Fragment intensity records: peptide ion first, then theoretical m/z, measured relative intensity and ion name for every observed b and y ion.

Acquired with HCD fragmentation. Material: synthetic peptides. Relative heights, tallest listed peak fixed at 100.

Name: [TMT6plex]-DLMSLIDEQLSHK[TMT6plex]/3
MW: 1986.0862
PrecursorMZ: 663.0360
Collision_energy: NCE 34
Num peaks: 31
257.171 40 y2++
300.687 29 y3++
345.197 8 b1
357.229 14 y4++
376.276 63 y1
421.258 5 y5++
458.281 10 b2
485.780 14 y6++
513.335 58 y2
543.293 8 y7++
589.322 23 b3
599.835 3 y8++
600.367 100 y3
656.377 1 y9++
676.354 50 b4
699.893 1 y10++
713.451 40 y4
765.413 1 y11++
789.438 90 b5
806.416 1 b12++
821.955 1 y12++
841.509 9 y5
902.522 47 b6
970.552 6 y6
1017.549 60 b7
1085.579 15 y7
1146.591 35 b8
1198.663 4 y8
1274.650 21 b9
1387.734 6 b10
1474.766 5 b11

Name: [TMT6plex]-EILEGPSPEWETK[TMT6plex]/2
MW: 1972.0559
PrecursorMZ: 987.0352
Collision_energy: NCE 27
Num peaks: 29
359.213 35 b1
376.276 21 y1
472.297 45 b2
477.323 36 y2
509.774 2 y6++
585.381 47 b3
601.816 2 y8++
606.366 14 y3
630.327 3 y9++
694.848 2 y10++
714.424 100 b4
751.390 3 y11++
771.445 40 b5
792.445 20 y4
807.932 4 y12++
868.498 2 b6
921.488 1 y5
955.530 21 b7
1018.541 25 y6
1105.573 3 y7
1181.625 10 b9
1202.625 21 y8
1259.647 40 y9
1367.704 4 b10
1388.690 12 y10
1496.747 5 b11
1501.774 9 y11
1597.795 2 b12
1614.858 3 y12

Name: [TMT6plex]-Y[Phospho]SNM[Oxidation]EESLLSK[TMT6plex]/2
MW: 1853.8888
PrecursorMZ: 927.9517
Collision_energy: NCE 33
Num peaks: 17
376.276 66 y1
463.308 100 y2
473.200 59 b1
560.232 12 b2
576.392 51 y3
674.275 26 b3
689.476 20 y4
776.508 44 y5
821.310 9 b4
905.551 25 y6
950.353 7 b5
1034.593 15 y7
1079.395 11 b6
1166.427 3 b7
1279.511 6 b8
1382.703 7 y10
1392.596 10 b9

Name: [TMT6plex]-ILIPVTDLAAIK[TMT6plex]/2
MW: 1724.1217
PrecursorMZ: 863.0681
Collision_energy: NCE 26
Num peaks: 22
343.254 16 b1
376.276 14 y1
456.338 24 b2
489.360 6 y2
560.397 5 y3
569.422 100 b3
578.861 2 y9++
631.434 3 y4
744.518 12 y5
765.544 3 b5
859.545 3 y6
866.591 1 b6
960.593 5 y7
981.618 8 b7
1059.661 2 y8
1094.702 2 b8
1156.714 88 y9
1165.739 4 b9
1236.776 4 b10
1269.798 10 y10
1349.861 6 b11
1382.882 12 y11

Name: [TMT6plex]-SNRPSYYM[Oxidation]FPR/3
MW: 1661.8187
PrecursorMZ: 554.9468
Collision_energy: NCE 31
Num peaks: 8
175.119 33 y1
272.172 17 y2
294.177 100 b3++
419.240 17 y3
622.800 67 b8++
696.334 50 b9++
729.339 17 y5
1076.487 33 y8

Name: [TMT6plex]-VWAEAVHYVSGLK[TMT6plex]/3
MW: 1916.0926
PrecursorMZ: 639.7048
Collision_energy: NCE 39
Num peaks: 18
329.239 15 b1
376.276 35 y1
489.360 10 y2
511.785 61 b7++
515.318 9 b2
516.806 9 y7++
546.381 32 y3
586.355 13 b3
593.316 13 b8++
633.413 87 y4
642.851 4 b9++
715.398 44 b4
732.482 61 y5
786.435 88 b5
885.503 100 b6
895.545 36 y6
1022.562 3 b7
1032.604 5 y7

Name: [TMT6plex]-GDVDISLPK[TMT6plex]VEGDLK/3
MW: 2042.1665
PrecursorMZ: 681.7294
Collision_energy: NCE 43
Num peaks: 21
147.113 38 y1
260.197 31 y2
287.192 7 b1
375.224 2 y3
402.219 38 b2
432.245 6 y4
501.287 15 b3
557.837 2 y8++
561.288 2 y5
614.379 2 y9++
616.314 100 b4
692.416 8 b9++
729.398 15 b5
741.950 1 b10++
806.472 2 b11++
816.430 22 b6
834.982 1 b12++
892.496 7 b13++
929.514 6 b7
1017.614 1 y7
1114.667 6 y8

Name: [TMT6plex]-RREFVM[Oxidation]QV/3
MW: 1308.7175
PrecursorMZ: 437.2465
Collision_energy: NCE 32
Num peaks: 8
118.086 32 y1
246.145 2 y2
271.690 30 b2++
336.211 11 b3++
409.745 38 b4++
459.280 75 b5++
532.797 100 b6++
596.827 38 b7++

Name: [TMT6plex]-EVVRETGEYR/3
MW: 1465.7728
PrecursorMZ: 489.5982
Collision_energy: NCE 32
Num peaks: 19
175.119 11 y1
313.151 1 y5++
338.182 50 y2
357.229 8 b4++
359.213 7 b1
421.750 3 b5++
455.723 1 y7++
458.281 21 b2
467.225 2 y3
472.274 2 b6++
500.785 8 b7++
505.257 2 y8++
524.246 12 y4
554.791 10 y9++
557.350 10 b3
565.306 100 b8++
625.294 13 y5
646.838 15 b9++
754.337 11 y6